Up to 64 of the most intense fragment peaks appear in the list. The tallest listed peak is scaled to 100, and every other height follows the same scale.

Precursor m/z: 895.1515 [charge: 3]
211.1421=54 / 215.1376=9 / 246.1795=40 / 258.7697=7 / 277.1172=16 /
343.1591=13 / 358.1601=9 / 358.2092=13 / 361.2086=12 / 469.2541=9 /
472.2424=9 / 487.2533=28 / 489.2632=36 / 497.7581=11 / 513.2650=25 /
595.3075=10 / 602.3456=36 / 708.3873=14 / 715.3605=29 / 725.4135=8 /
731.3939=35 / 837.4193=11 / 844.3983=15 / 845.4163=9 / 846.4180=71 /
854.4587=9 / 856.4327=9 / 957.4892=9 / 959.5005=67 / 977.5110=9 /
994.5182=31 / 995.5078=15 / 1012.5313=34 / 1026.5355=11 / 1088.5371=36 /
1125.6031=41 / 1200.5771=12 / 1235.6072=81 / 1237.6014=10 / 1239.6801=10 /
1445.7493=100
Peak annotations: 246.18 -> y2 | 361.21 -> y3 | 489.26 -> y4 | 602.35 -> y5 | 731.39 -> y6 | 846.42 -> y7 | 959.50 -> y8 | 1088.54 -> y9 | 1235.61 -> y10 | 1445.75 -> y12 | 725.41 -> b7 | 854.46 -> b8 | 1012.53 -> b10 | 1125.60 -> b11 | 472.24 -> y4-NH3 | 595.31 -> b6-NH3 | 708.39 -> b7-NH3 | 837.42 -> b8-NH3 | 994.52 -> b10-H2O | 995.51 -> b10-NH3 | 211.14 -> int LP | 277.12 -> int FE | 343.16 -> int DNL | 358.16 -> int ELD | 358.21 -> int PIF | 487.25 -> int PIFE | 715.36 -> int PIFELD
Shortlist:
1. VAVDNLLETGLLPIFELDEIQDVK (99%)
PTMs: none; Molecular formula: C122H199N27O40; Calculated monoisotopic mass: 2682.4368 Da; Precursor mass error: -1.5 ppm; Matched intensity: 85%; Cleavages seen: 14 of 23; Protein match: ARF guanine-nucleotide exchange factor 1 (GEA1, P47102); Observed mass: 2682.433 Da; Stretches of unproven order: V1-L7, T9-G10, P13-I14, V23-K24

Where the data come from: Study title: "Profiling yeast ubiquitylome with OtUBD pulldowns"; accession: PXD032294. Sample source (organism): Saccharomyces cerevisiae. Proteins were cut into peptides with trypsin. The experiment used Q Exactive as its mass spectrometer.